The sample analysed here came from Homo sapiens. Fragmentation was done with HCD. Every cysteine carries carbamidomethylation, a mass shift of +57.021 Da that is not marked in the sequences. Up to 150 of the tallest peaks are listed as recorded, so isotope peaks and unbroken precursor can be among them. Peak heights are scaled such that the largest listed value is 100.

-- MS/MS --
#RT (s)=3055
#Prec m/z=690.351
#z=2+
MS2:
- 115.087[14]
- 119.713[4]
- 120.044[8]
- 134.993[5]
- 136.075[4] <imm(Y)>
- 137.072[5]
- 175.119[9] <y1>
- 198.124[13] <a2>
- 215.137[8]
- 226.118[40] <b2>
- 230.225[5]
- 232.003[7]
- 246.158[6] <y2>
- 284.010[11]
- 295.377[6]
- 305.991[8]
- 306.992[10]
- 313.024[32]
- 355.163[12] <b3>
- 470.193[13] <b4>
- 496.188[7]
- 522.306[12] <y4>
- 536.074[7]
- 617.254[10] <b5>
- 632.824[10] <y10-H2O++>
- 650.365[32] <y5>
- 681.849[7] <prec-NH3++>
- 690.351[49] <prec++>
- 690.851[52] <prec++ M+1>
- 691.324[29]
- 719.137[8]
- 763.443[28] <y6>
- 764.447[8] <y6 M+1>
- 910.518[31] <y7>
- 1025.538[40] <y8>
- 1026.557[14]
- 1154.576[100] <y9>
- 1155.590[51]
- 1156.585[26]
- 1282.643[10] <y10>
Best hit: PQEDFIQYIAR
Conf.: near certain, 99%
Formula: C63H94N16O19
Monoisotopic mass: 1378.6881 Da
Explained intensity: 65%
Bonds covered: 9 of 10
Species: Homo sapiens
Residues whose order the peaks leave open: Y8-I9